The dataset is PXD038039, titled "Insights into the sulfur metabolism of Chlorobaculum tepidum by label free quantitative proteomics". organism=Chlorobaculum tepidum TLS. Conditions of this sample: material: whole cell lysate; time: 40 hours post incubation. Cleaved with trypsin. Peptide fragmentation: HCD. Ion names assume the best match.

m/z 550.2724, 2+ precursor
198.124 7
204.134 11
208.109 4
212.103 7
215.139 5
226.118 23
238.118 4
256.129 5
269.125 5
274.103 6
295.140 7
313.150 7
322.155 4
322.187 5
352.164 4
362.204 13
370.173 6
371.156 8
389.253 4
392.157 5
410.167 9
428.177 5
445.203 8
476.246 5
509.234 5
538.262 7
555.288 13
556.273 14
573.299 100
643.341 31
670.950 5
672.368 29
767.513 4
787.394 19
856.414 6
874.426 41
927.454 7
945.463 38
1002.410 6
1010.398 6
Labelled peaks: y(6) (573.299), y(9) (874.426), y(10) (945.463), y(7) (672.368), b(3) (226.118), y(8) (787.394), y(6)-17 (556.273), y(4) (362.204), y(6)-18 (555.288), y(2) (204.134), b(5)-18 (410.167), internal-PASD (371.156), a(3) (198.124), y(10)-18 (927.454), b(4)-18 (295.140), internal-PN (212.103), b(4) (313.150), internal-PNGT (370.173), internal-ASD (274.103), y(9)-18 (856.414), y(5) (476.246), internal-PNG (269.125), b(6)-18 (509.234), internal-PAS (256.129), b(5) (428.177), b(3)-18 (208.109), internal-PAS-18 (238.118)
Suggested sequence: GPASDVPNGTGK
Confidence: 0.99
Modifications: none
Elemental formula: C45H74N14O18
Calculated mass: 1098.5306 Da
Precursor mass error: -0.3 ppm
Source protein: Cytochrome b6-f complex iron-sulfur subunit (petC, Q9F722)
Stretches of unproven order: G1-P2, G9-T10, G11-K12